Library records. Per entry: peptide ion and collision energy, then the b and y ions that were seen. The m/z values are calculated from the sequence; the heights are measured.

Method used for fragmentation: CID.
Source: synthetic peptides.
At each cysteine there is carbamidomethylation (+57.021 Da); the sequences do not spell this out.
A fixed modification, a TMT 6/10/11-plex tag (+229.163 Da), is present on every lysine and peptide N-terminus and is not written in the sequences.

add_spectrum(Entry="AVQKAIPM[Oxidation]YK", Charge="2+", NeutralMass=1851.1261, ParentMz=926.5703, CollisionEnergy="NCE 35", mz_values=[301.207,376.276,400.276,478.818,528.334,535.360,539.339,657.404,662.907,686.374,726.936,738.936,776.470,783.427,885.592,896.511,956.629,967.548,1069.713,1313.802,1324.806,1452.865,1476.865,1551.933], intensity_values=[3,7,4,1,3,4,7,1,1,2,4,2,7,54,24,23,30,6,100,2,2,2,3,1], annotation=["b_1","y_1","b_2","b_5²⁺","b_3","b_6²⁺","y_2","b_8²⁺","y_7²⁺","y_3","y_8²⁺","b_9²⁺","y_9²⁺","y_4","b_4","y_5","b_5","y_6","b_6","b_8","y_7","y_8","b_9","y_9"])

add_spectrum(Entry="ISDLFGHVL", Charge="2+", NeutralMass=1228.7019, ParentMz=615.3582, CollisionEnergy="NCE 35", mz_values=[231.170,343.254,368.229,425.251,500.277,545.313,549.811,572.319,658.397,685.403,805.466,862.487,999.546], intensity_values=[1,2,1,2,66,9,100,5,3,4,5,14,3], annotation=["y_2","b_1","y_3","y_4","b_7²⁺","b_3","b_8²⁺","y_5","b_4","y_6","b_5","b_6","b_7"])

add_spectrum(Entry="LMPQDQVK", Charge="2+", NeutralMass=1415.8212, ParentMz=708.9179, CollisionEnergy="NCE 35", mz_values=[343.254,359.718,376.276,472.274,474.295,475.344,537.794,571.348,603.403,699.406,718.430,814.433,846.488,942.492,943.541,1041.560,1074.582], intensity_values=[35,4,22,10,55,12,5,2,66,49,5,69,3,13,100,12,29], annotation=["b_1","y_4²⁺","y_1","y_6²⁺","b_2","y_2","y_7²⁺","b_3","y_3","b_4","y_4","b_5","y_5","b_6","y_6","b_7","y_7"])